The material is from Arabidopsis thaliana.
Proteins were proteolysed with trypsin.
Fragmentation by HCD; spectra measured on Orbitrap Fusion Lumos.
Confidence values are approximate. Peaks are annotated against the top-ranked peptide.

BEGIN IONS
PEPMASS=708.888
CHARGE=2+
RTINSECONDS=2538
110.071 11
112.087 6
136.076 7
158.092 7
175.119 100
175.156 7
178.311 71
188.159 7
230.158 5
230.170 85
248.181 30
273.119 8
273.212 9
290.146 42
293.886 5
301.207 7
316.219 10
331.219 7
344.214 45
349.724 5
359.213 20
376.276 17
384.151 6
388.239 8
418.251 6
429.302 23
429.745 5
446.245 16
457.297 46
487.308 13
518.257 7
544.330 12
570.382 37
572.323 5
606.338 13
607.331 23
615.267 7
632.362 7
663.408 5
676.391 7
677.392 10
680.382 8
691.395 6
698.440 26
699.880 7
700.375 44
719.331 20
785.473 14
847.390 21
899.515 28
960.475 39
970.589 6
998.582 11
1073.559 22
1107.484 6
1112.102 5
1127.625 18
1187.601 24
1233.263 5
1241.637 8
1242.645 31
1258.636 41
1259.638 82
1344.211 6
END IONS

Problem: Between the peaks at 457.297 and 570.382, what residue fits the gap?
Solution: Measured gap 113.085 versus residue mass 113.084: a match to leucine or isoleucine (L/I).

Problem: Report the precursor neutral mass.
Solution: 1415.761 Da, which is the difference m/z − 1.00728 multiplied by 2.

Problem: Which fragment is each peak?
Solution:
m/z 112.087: R-NH3 immonium
m/z 158.092: y1-NH3
m/z 175.119: y1
m/z 230.170: tag ion
m/z 273.119: y2-NH3
m/z 290.146: y2
m/z 316.219: a1
m/z 344.214: b1
m/z 429.302: a2
m/z 457.297: b2
m/z 518.257: y4
m/z 570.382: b3
m/z 615.267: y5-NH3
m/z 698.440: b4
m/z 699.880: p-H2O^2+
m/z 700.375: p-NH3^2+
m/z 719.331: y6
m/z 785.473: b5
m/z 847.390: y7
m/z 899.515: b6
m/z 960.475: y8
m/z 970.589: a7
m/z 998.582: b7
m/z 1073.559: y9
m/z 1127.625: b8
m/z 1242.645: b9

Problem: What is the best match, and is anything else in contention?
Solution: (+229.16)-NILQSNVEDR
Chance of being right: 99%